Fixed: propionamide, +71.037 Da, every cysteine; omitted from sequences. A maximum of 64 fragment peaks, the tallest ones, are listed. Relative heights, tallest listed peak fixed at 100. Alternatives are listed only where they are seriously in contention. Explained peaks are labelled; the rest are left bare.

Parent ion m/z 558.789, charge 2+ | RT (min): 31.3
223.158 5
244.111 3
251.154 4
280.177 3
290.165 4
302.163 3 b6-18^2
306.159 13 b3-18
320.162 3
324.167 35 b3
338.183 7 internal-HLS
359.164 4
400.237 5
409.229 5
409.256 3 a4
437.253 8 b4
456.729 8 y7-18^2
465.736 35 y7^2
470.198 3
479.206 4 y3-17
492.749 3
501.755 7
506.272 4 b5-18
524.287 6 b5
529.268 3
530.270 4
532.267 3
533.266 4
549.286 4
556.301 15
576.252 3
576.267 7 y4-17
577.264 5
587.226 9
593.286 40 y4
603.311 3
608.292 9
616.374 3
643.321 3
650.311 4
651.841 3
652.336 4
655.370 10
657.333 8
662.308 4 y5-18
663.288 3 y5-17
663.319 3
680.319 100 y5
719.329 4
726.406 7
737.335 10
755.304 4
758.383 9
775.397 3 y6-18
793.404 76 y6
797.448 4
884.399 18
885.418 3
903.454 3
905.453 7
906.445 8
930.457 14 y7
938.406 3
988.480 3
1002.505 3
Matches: {"SVHLSPCFR": 0.99}
Modifications: only the fixed ones
Explained intensity: 62%
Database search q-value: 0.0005
From protein: Small ribosomal subunit protein uS17 (RPS11, P62280)
Order taken from the database: S1-V2, P6-R9

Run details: Sample species: Homo sapiens. Conditions of this sample: material: cerebral cortex; clinical group: chronic traumatic encephalopathy; extract: sarkosyl-insoluble fraction. enzyme=trypsin. Instrument = timsTOF Pro.